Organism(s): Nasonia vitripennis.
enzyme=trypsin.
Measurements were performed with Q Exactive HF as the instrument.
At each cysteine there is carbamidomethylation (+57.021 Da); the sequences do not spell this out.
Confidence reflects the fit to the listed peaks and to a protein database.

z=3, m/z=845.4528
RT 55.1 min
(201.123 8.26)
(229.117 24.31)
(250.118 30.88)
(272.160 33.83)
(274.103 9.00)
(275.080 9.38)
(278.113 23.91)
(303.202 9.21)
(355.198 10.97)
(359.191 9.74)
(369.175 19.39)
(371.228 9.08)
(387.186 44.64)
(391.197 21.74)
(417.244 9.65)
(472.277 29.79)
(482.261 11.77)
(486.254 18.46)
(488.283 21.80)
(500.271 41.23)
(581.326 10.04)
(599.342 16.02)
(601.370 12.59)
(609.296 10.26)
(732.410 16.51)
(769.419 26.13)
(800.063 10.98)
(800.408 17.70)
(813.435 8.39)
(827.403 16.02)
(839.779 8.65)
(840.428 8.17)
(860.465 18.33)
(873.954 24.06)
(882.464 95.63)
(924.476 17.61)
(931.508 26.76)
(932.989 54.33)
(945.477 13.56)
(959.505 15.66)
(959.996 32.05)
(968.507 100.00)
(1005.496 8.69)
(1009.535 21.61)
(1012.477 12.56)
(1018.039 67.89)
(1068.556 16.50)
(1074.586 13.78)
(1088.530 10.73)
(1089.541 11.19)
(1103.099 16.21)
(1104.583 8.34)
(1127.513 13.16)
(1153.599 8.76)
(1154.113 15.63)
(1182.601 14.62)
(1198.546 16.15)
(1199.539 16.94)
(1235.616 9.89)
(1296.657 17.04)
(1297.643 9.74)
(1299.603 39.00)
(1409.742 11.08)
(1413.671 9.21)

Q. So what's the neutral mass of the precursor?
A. 2533.337 Da, calculated as (m/z − 1.00728) × 3.

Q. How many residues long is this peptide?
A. 24 residues.

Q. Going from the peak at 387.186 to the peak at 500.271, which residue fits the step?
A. The gap comes to 113.085. The residue that fits is leucine or isoleucine (L/I), residue mass 113.084.

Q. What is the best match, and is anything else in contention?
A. LDTGLVATPEKLNNHAQMIANGVK (prob. 99%)

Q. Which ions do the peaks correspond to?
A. 201.123 a(2), 229.117 b(2), 272.160 internal TGL, 274.103 internal DTG, 303.202 y(3), 355.198 internal PEK, 359.191 a(4), 369.175 b(4)-H2O, 371.228 internal EKL, 387.186 b(4), 417.244 y(4), 472.277 a(5), 482.261 b(5)-H2O, 488.283 y(5), 500.271 b(5), 581.326 b(6)-H2O, 599.342 b(6), 601.370 y(6), 732.410 y(7), 769.419 y(14)++, 839.779 precursor-NH3+++, 860.465 y(8), 873.954 y(16)-NH3++, 882.464 y(16)++, 924.476 y(17)-NH3++, 931.508 y(9), 932.989 y(17)++, 959.505 y(18)-H2O++, 959.996 y(18)-NH3++, 968.507 y(18)++, 1009.535 y(19)-NH3++, 1018.039 y(19)++, 1068.556 y(10), 1074.586 y(20)++, 1103.099 y(21)++, 1153.599 y(22)++, 1182.601 y(11), 1296.657 y(12), 1409.742 y(13)

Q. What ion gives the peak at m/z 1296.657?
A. Ion: y(12). m/z: 1296.657. Corresponds to the last 12 residues (NNHAQMIANGVK), charge 1+.

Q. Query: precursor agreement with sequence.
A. Calculated m/z: 845.4514; error: +1.7 ppm.

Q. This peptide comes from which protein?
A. Apolipophorins (100120378, A0A7M7G5E8), residues 1387 to 1410.